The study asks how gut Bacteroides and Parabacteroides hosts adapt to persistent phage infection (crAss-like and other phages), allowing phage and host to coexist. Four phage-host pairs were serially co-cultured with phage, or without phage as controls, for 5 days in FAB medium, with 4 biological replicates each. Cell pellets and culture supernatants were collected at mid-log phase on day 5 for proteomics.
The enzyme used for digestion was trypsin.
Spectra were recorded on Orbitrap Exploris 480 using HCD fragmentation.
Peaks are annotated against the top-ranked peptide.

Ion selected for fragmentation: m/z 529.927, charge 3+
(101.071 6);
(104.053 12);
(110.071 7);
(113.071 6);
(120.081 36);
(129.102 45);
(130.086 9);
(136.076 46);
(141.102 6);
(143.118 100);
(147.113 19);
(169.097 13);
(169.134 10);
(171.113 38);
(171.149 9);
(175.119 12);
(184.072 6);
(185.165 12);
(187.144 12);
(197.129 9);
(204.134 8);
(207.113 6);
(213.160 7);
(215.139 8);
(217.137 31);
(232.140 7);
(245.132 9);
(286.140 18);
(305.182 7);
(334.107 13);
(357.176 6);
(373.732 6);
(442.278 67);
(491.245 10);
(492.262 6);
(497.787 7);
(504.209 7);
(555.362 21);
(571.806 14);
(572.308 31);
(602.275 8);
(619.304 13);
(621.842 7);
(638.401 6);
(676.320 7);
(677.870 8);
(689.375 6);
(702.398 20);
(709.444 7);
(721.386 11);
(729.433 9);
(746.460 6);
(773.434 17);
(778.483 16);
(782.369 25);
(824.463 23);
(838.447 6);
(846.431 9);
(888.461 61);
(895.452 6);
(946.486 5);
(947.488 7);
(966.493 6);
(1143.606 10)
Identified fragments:
101.07 imm. Q
129.10 y1-H2O
130.09 y1-NH3
136.08 imm. Y
143.12 a2
147.11 y1
171.11 b2
204.13 y2
305.18 y3
491.25 y5
602.28 y6-NH3
619.30 y6
782.37 y7
895.45 y8
966.49 y9
First choice: GLNSSYAIYQDATGK
Confidence: almost certain
Modified residues: none
Calculated mass: 1586.7577 Da
Bonds covered: 9 of 14
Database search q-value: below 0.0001
Observed mass: 1586.759 Da
Another precursor seems to contribute: AVDAM(ox)IPIGR [z=2] - y1 175.12, y2 232.14, b3 286.14, b4 357.18, y4 442.28, b5 504.21, y5 555.36, y6 702.40, y7 773.43, y8 888.46